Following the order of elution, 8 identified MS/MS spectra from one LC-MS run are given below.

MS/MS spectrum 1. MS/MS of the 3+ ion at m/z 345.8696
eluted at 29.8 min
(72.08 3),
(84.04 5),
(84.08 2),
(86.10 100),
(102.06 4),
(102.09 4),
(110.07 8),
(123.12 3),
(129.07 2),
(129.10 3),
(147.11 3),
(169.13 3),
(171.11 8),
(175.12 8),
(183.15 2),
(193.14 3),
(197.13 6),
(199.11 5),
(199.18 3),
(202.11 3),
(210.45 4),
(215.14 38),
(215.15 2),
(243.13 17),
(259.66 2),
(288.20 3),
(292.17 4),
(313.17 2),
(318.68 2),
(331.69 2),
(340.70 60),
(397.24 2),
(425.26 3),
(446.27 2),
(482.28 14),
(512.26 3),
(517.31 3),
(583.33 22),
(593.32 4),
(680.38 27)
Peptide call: LEIPTGHIR (99%)
Monoisotopic mass: 1034.5873 Da | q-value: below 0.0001 | Precursor neutral mass: 1034.587 Da
Explained peaks: 84.04 -> imm. E-H2O, 86.10 -> imm. L/I, 102.06 -> imm. E, 110.07 -> imm. H, 171.11 -> internal PT-CO, 175.12 -> y1, 199.11 -> internal PT, 215.14 -> a2, 243.13 -> b2, 288.20 -> y2, 292.17 -> y5²⁺, 331.69 -> y6-H2O²⁺, 340.70 -> y6²⁺, 397.24 -> y7²⁺, 425.26 -> y3, 482.28 -> y4, 583.33 -> y5, 680.38 -> y6

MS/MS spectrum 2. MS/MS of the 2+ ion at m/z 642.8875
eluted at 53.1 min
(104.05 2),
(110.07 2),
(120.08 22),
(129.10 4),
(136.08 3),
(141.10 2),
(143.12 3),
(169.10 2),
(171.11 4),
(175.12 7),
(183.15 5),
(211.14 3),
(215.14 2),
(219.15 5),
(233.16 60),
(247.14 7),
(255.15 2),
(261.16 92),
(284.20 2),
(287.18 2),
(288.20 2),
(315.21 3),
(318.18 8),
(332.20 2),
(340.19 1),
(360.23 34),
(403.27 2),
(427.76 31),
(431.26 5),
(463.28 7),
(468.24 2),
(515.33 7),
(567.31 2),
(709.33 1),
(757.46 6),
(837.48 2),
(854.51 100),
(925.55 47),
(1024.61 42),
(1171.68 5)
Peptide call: IFVAPIEQVIR (99%)
Monoisotopic mass: 1283.7602 Da | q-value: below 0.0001 | Precursor neutral mass: 1283.760 Da
Explained peaks: 120.08 -> imm. F, 141.10 -> internal AP-CO, 143.12 -> internal VA-CO, 169.10 -> internal AP, 171.11 -> internal VA, 175.12 -> y1, 183.15 -> internal PI-CO, 211.14 -> internal PI, 219.15 -> internal FV-CO, 233.16 -> a2, 247.14 -> internal FV, 261.16 -> b2, 288.20 -> y2, 318.18 -> internal FVA, 340.19 -> internal PIE, 360.23 -> b3, 403.27 -> a4, 427.76 -> y7²⁺, 431.26 -> b4, 463.28 -> y8²⁺, 468.24 -> internal PIEQ, 515.33 -> y4, 567.31 -> internal PIEQV, 757.46 -> y6, 837.48 -> y7-NH3, 854.51 -> y7, 925.55 -> y8, 1024.61 -> y9, 1171.68 -> y10

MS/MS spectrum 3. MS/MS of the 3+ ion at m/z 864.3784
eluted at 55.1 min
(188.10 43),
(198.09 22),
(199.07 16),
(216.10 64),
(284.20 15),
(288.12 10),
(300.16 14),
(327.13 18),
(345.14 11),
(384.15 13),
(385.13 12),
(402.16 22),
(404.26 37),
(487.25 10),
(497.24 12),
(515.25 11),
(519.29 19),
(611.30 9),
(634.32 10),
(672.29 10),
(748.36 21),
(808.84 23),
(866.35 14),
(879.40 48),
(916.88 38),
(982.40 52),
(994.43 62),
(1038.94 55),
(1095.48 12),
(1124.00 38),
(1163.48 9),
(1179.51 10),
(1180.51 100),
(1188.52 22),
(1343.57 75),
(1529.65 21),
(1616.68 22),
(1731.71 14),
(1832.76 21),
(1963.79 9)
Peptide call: NTEGLLMTDSWYWDMNDDTRK (99%)
Monoisotopic mass: 2590.1104 Da | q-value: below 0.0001 | Precursor neutral mass: 2590.113 Da
Explained peaks: 188.10 -> a2, 198.09 -> b2-H2O, 199.07 -> b2-NH3, 216.10 -> b2, 284.20 -> internal GLL, 288.12 -> internal TEG, 300.16 -> internal EGL, 327.13 -> b3-H2O, 345.14 -> b3, 384.15 -> b4-H2O, 385.13 -> b4-NH3, 402.16 -> b4, 404.26 -> y3, 487.25 -> a5, 497.24 -> b5-H2O, 515.25 -> b5, 519.29 -> y4, 611.30 -> b6-NH3, 634.32 -> y5, 672.29 -> y10²⁺, 748.36 -> y6, 808.84 -> y12²⁺, 866.35 -> y13²⁺, 879.40 -> y7, 916.88 -> y14²⁺, 982.40 -> y15²⁺, 994.43 -> y8, 1038.94 -> y16²⁺, 1095.48 -> y17²⁺, 1124.00 -> y18²⁺, 1163.48 -> y9-NH3, 1179.51 -> y19-H2O²⁺, 1180.51 -> y9, 1188.52 -> y19²⁺, 1343.57 -> y10, 1529.65 -> y11, 1616.68 -> y12, 1731.71 -> y13, 1832.76 -> y14, 1963.79 -> y15

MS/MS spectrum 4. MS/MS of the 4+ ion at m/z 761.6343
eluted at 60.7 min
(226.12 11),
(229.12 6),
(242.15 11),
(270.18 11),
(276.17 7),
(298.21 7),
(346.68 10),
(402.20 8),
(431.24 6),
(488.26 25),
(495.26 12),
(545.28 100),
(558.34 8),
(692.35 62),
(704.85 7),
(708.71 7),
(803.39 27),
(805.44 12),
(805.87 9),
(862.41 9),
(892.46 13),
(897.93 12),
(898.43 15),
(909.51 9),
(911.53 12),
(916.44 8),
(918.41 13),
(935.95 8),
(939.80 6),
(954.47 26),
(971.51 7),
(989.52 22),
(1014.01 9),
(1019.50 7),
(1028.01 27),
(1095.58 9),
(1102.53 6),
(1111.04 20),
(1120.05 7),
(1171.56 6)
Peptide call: ALLQGTFDQVNHHFGELFPSLFGGGQAR (90%)
Monoisotopic mass: 3042.5100 Da | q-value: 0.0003 | Precursor neutral mass: 3042.508 Da
Explained peaks: 242.15 -> internal LQ, 298.21 -> b3, 346.68 -> y7²⁺, 431.24 -> y4, 488.26 -> y5, 495.26 -> y10²⁺, 545.28 -> y6, 692.35 -> y7, 805.44 -> y8, 892.46 -> y9, 897.93 -> b16²⁺, 898.43 -> b16²⁺ 13C, 954.47 -> b17²⁺, 971.51 -> y10-H2O, 989.52 -> y10, 1019.50 -> b18-NH3²⁺, 1028.01 -> b18²⁺, 1111.04 -> b20-H2O²⁺, 1120.05 -> b20²⁺

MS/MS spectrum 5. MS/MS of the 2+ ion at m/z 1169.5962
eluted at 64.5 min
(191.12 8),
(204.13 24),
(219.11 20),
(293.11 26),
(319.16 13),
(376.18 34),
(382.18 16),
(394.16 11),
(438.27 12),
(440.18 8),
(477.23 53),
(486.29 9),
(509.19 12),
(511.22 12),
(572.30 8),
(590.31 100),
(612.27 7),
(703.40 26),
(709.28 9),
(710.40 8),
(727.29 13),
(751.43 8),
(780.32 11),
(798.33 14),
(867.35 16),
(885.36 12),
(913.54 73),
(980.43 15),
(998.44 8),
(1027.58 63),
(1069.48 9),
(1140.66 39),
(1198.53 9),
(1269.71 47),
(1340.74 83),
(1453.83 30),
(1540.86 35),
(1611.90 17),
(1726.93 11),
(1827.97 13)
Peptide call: AFYETDASLAEINPLILTGDGK (99%)
Monoisotopic mass: 2337.1740 Da | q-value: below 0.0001 | Precursor neutral mass: 2337.178 Da
Explained peaks: 191.12 -> a2, 204.13 -> y2, 219.11 -> b2, 293.11 -> internal YE, 319.16 -> y3, 376.18 -> y4, 382.18 -> b3, 394.16 -> internal YET, 438.27 -> internal INPL, 440.18 -> internal FYE, 477.23 -> y5, 509.19 -> internal YETD, 511.22 -> b4, 572.30 -> y6-H2O, 590.31 -> y6, 612.27 -> b5, 703.40 -> y7, 709.28 -> b6-H2O, 727.29 -> b6, 780.32 -> b7-H2O, 798.33 -> b7, 867.35 -> b8-H2O, 885.36 -> b8, 913.54 -> y9, 980.43 -> b9-H2O, 998.44 -> b9, 1027.58 -> y10, 1069.48 -> b10, 1140.66 -> y11, 1198.53 -> b11, 1269.71 -> y12, 1340.74 -> y13, 1453.83 -> y14, 1540.86 -> y15, 1611.90 -> y16, 1726.93 -> y17, 1827.97 -> y18

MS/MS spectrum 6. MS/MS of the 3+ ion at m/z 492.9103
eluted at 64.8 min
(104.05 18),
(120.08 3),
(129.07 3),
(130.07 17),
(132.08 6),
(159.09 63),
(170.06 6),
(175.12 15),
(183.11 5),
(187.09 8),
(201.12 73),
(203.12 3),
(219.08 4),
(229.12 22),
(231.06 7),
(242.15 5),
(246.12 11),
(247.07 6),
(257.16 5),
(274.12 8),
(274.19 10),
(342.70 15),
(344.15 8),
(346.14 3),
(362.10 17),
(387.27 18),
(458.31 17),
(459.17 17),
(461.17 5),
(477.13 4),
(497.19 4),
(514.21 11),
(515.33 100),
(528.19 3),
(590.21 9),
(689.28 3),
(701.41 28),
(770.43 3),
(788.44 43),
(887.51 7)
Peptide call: DLDDMVSWGALVR (99%)
Monoisotopic mass: 1475.7079 Da | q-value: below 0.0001 | Precursor neutral mass: 1475.709 Da
Explained peaks: 104.05 -> imm. M, 129.07 -> internal GA, 159.09 -> imm. W, 175.12 -> y1, 201.12 -> a2, 219.08 -> internal DM-CO, 229.12 -> b2, 231.06 -> internal DD, 242.15 -> internal GAL, 246.12 -> internal SW-CO, 247.07 -> internal DM, 257.16 -> y2-NH3, 274.12 -> internal SW, 274.19 -> y2, 342.70 -> y6-NH3²⁺, 344.15 -> b3, 346.14 -> internal DMV, 362.10 -> internal DDM, 387.27 -> y3, 458.31 -> y4, 459.17 -> b4, 461.17 -> internal DDMV, 515.33 -> y5, 590.21 -> b5, 689.28 -> b6, 701.41 -> y6, 770.43 -> y7-H2O, 788.44 -> y7, 887.51 -> y8

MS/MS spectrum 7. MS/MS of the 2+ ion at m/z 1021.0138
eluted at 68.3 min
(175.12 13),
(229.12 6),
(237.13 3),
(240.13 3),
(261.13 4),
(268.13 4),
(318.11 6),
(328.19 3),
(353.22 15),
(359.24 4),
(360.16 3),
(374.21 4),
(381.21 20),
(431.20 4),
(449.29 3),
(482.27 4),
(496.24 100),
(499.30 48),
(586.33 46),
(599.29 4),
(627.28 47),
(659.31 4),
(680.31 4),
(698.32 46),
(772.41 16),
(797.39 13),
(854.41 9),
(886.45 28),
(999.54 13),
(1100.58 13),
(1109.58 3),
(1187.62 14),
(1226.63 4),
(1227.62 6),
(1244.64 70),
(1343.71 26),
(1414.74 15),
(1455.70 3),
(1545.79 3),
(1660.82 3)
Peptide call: [Gln->pyro-Glu]-QGVIDMAVGSTINWSPQVR (99%)
Monoisotopic mass: 2040.0099 Da | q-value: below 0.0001 | Precursor neutral mass: 2040.013 Da
Explained peaks: 175.12 -> y1, 229.12 -> internal ID, 240.13 -> a3, 268.13 -> b3, 318.11 -> internal DMA, 328.19 -> internal VID, 353.22 -> a4, 360.16 -> internal IDM, 381.21 -> b4, 431.20 -> internal IDMA, 482.27 -> y4-NH3, 496.24 -> b5, 499.30 -> y4, 586.33 -> y5, 599.29 -> a6, 627.28 -> b6, 680.31 -> b7-H2O, 698.32 -> b7, 772.41 -> y6, 797.39 -> b8, 854.41 -> b9, 886.45 -> y7, 999.54 -> y8, 1100.58 -> y9, 1187.62 -> y10, 1226.63 -> y11-H2O, 1227.62 -> y11-NH3, 1244.64 -> y11, 1343.71 -> y12, 1414.74 -> y13, 1455.70 -> b14, 1545.79 -> y14, 1660.82 -> y15

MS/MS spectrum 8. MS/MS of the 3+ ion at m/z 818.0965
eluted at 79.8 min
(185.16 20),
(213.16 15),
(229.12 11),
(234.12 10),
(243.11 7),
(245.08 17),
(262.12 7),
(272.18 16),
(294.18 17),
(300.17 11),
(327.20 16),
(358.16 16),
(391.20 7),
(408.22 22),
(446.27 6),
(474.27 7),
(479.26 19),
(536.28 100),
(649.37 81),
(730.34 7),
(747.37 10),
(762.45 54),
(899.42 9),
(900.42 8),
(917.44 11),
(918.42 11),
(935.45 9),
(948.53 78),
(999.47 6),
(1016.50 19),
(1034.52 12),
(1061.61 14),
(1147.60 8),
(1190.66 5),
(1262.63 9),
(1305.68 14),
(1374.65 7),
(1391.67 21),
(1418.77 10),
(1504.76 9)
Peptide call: VLNFSGESTVLDEIWLLGANFK (99%)
Monoisotopic mass: 2451.2686 Da | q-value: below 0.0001 | Precursor neutral mass: 2451.268 Da
Explained peaks: 185.16 -> a2, 213.16 -> b2, 229.12 -> internal LD, 234.12 -> internal NF-CO, 243.11 -> internal GAN, 245.08 -> internal DE, 262.12 -> internal NF, 272.18 -> internal IW-CO, 294.18 -> y2, 300.17 -> internal IW, 327.20 -> b3, 358.16 -> internal LDE, 391.20 -> y3-NH3, 408.22 -> y3, 446.27 -> a4, 474.27 -> b4, 479.26 -> y4, 536.28 -> y5, 649.37 -> y6, 730.34 -> b7-NH3, 747.37 -> b7, 762.45 -> y7, 917.44 -> b9-H2O, 918.42 -> b9-NH3, 935.45 -> b9, 948.53 -> y8, 1016.50 -> b10-H2O, 1034.52 -> b10, 1061.61 -> y9, 1147.60 -> b11, 1190.66 -> y10, 1262.63 -> b12, 1305.68 -> y11, 1374.65 -> b13-NH3, 1391.67 -> b13, 1418.77 -> y12, 1504.76 -> b14

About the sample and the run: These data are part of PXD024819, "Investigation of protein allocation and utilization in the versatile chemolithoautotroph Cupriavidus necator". Material from Cupriavidus necator H16 was analysed. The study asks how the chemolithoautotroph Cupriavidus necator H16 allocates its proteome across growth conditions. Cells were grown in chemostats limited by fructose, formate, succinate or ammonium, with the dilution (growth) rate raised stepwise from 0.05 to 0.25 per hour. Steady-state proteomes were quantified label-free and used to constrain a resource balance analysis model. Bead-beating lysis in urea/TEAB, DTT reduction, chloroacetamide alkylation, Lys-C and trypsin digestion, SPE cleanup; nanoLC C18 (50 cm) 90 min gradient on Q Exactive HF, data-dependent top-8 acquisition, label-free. Proteolysis: trypsin. Instrument = Q Exactive HF; fragmentation = HCD.